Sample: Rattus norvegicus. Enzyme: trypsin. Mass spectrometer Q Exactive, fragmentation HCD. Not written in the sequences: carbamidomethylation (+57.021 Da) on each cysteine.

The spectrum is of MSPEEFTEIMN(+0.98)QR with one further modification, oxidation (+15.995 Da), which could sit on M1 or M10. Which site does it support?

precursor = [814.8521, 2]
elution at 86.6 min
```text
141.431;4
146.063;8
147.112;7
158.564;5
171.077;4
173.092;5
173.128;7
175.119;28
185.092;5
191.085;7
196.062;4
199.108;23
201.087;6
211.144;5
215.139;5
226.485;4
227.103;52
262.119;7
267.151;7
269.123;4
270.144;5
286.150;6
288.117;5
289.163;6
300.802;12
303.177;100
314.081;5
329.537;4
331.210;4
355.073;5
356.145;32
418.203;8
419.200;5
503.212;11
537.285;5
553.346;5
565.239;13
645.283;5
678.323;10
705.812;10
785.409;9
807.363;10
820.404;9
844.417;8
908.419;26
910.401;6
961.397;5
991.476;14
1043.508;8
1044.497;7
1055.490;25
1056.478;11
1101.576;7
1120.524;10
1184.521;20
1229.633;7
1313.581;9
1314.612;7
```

M10 carries the modification: MSPEEFTEIM(+15.99)N(+0.98)QR. For y7 at 908.419, y8 at 1055.490 and y9 at 1184.521, M10 gives a match and placement on M1 gives none.

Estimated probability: 0.99
Peak annotations: {"175.119": "y1", "185.092": "SP internal", "191.085": "a2", "199.108": "PE-CO internal", "227.103": "PE internal", "286.150": "y2-NH3", "303.177": "y2", "356.145": "PEE internal", "418.203": "y3", "503.212": "PEEF internal", "565.239": "y4", "678.323": "y5", "705.812": "y11^2", "807.363": "y6", "844.417": "y7-CH4SO", "908.419": "y7", "1055.490": "y8", "1120.524": "y9-CH4SO", "1184.521": "y9", "1313.581": "y10"}